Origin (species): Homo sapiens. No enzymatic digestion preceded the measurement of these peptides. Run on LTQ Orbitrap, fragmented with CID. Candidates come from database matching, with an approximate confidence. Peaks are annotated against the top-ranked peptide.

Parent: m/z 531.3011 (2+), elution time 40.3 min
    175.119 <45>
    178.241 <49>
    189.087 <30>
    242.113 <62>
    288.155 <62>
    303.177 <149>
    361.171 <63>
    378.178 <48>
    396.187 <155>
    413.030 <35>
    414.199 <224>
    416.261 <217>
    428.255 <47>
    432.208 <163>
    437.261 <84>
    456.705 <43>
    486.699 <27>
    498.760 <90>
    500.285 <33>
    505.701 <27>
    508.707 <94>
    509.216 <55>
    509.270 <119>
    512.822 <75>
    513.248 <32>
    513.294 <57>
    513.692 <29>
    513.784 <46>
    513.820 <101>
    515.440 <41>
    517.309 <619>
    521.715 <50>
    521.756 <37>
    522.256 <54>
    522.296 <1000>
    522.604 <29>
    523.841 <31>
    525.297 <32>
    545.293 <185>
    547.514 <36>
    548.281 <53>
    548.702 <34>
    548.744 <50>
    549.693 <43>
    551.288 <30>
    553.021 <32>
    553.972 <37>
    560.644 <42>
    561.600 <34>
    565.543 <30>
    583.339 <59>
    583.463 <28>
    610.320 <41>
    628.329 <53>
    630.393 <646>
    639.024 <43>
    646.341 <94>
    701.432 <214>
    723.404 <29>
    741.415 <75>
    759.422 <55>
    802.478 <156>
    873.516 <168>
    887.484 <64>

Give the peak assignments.
p-H2O 2+ at 522.296, y5 at 630.393, y4 at 517.309, b5-H2O at 414.199, y3 at 416.261, y6 at 701.432, b6 at 545.293, y8 at 873.516, b5 at 432.208, y7 at 802.478, y2 at 303.177, b7 at 646.341, y8 2+ at 437.261, b8-H2O at 741.415, b9 at 887.484, b4 at 361.171, b3-H2O at 242.113, b8 at 759.422, b7-H2O at 628.329, y8-H2O 2+ at 428.255, y1 at 175.119, y4-NH3 at 500.285, b2 at 189.087

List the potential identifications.
STATAITIQR
Estimated confidence: 0.99